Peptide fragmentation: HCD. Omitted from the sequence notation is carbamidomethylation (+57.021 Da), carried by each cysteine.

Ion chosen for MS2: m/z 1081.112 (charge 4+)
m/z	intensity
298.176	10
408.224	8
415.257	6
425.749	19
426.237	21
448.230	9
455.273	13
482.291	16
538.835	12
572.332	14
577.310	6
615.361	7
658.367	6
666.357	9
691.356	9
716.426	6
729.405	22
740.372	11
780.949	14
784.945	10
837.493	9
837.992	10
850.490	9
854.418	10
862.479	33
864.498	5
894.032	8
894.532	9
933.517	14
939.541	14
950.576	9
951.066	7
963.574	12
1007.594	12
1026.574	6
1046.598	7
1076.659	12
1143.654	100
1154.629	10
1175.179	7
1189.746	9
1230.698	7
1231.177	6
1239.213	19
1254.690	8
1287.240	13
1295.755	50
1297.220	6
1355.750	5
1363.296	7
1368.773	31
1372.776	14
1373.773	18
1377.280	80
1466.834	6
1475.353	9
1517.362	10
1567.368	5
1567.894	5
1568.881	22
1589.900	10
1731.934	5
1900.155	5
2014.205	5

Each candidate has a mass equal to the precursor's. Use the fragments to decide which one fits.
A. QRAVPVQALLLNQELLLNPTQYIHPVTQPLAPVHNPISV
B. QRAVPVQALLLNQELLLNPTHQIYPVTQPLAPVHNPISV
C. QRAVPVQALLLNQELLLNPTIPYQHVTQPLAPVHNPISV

QRAVPVQALLLNQELLLNPTHQIYPVTQPLAPVHNPISV, labeled B.

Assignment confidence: 0.99
Peak annotations: 298.176 = int. PVT; 415.257 = y4; 425.749 = b8^2; 426.237 = int. LNPT; 448.230 = int. PVHN; 455.273 = b4; 482.291 = b9^2; 538.835 = b10^2; 572.332 = y11^2; 577.310 = int. PTHQI; 615.361 = int. PLAPVH; 658.367 = int. PVHNPI; 666.357 = y6; 716.426 = b13^2; 740.372 = int. PTHQIY; 780.949 = b14^2; 784.945 = y15^2; 837.493 = b15^2; 837.992 = b15^2 M+1; 850.490 = b8; 862.479 = y8; 894.032 = b16^2; 894.532 = b16^2 M+1; 933.517 = y9; 950.576 = b17^2; 963.574 = b9; 1007.594 = b18^2; 1046.598 = y10; 1076.659 = b10; 1143.654 = y11; 1154.629 = y21^2; 1175.179 = b21^2; 1189.746 = b11; 1230.698 = b22-17^2; 1239.213 = b22^2; 1254.690 = y12-17; 1287.240 = b23-17^2; 1295.755 = b23^2; 1368.773 = b24-17^2; 1372.776 = y13; 1373.773 = y13 M+1; 1377.280 = b24^2; 1466.834 = b26-17^2; 1475.353 = b26^2; 1517.362 = b27-17^2; 1568.881 = y15; 1589.900 = b28^2; 1731.934 = y16; 1900.155 = b17; 2014.205 = b18